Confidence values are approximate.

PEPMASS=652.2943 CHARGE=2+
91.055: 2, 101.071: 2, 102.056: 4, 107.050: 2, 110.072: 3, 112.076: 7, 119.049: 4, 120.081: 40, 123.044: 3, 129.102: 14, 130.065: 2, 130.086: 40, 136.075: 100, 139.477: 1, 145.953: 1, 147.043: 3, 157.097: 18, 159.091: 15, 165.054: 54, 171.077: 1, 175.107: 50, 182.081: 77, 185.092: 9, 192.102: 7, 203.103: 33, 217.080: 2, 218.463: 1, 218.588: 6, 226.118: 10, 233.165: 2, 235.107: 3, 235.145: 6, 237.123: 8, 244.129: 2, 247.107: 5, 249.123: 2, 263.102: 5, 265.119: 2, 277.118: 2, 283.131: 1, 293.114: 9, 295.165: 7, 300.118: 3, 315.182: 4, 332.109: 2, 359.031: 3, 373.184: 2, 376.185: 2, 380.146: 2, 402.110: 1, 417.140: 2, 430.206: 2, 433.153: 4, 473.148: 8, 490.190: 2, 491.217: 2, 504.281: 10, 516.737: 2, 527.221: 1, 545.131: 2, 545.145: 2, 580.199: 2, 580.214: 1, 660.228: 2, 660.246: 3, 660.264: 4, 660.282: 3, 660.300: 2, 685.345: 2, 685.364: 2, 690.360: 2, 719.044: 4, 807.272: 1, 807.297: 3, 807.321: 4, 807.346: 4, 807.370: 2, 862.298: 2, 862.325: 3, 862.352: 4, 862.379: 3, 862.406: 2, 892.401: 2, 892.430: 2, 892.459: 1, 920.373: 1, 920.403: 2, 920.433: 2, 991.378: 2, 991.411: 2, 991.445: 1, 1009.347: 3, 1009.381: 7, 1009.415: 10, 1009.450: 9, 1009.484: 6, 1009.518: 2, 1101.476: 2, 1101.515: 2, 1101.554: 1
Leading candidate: TTDDWKDFLY [very strong]
Mods: none
Molecular formula: C61H82N12O20
Theoretical neutral mass: 1302.5768 Da
Error: -2.1 ppm
Intensity explained: 53%
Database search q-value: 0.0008
Source protein: Leukotriene A-4 hydrolase (LTA4H, P09960)
Position in protein: 421-430
Measured neutral mass: 1302.574 Da
Labelled peaks: 120.081 immonium F | 136.075 immonium Y | 159.091 immonium W | 175.107 a2 | 182.081 y1 | 185.092 b2-18 | 203.103 b2 | 217.080 int(TD) | 235.107 int(DF-28) | 244.129 int(KD) | 263.102 int(DF) | 295.165 y2 | 300.118 b3-18 | 315.182 int(WK) | 332.109 int(TDD) | 376.185 int(DFL) | 417.140 int(DDW) | 430.206 int(DWK) | 433.153 b4 | 504.281 int(KDFL) | 685.364 y5 | 862.352 b7 | 991.411 b8-18 | 1009.415 b8 | 1101.476 y8

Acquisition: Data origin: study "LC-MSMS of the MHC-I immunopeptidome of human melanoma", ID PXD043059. Biological source: Homo sapiens. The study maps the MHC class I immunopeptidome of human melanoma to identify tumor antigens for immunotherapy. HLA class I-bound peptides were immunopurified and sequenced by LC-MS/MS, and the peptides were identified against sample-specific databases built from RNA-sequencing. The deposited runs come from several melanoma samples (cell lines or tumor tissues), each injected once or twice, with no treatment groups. Experimental condition: extract: MHC class I immunoprecipitated peptides. No protease was used to prepare these peptides. Source instrument: orbitrap.